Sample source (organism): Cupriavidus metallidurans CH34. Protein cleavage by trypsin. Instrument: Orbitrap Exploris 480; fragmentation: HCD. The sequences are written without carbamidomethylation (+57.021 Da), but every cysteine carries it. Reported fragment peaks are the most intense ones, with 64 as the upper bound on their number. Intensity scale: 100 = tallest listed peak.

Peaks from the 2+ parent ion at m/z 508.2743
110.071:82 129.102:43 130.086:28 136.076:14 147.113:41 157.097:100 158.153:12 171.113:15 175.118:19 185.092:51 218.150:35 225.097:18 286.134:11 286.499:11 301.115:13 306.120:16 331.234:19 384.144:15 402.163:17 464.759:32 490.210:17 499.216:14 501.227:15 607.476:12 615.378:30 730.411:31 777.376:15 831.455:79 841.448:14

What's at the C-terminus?
K, that is, lysine.

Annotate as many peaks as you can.
- y1 +K, 147.11
- y2 +A, 218.15
- y3 +I, 331.23
- y6 +GQV, 615.38
- y7 +D, 730.41
- y8 +T, 831.46
- y9²⁺ +P, 464.76
- b2 +SP, 185.09
- b3 +T, 286.13
- y1-H2O, 129.10
- y1-NH3, 130.09
- a2, 157.10
- int DGQ, 301.12
- int TDGQ, 402.16
- int PTDGQ, 499.22

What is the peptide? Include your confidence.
{"SPTDGQVIAK": "99%"}

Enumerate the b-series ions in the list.
b2 and b3.

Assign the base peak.
The ion at m/z 157.097 is a2, corresponding to the first 2 residues (SP), charge 1+, minus CO.

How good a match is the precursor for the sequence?
The mass error is -0.5 ppm, as the calculated m/z is 508.2746.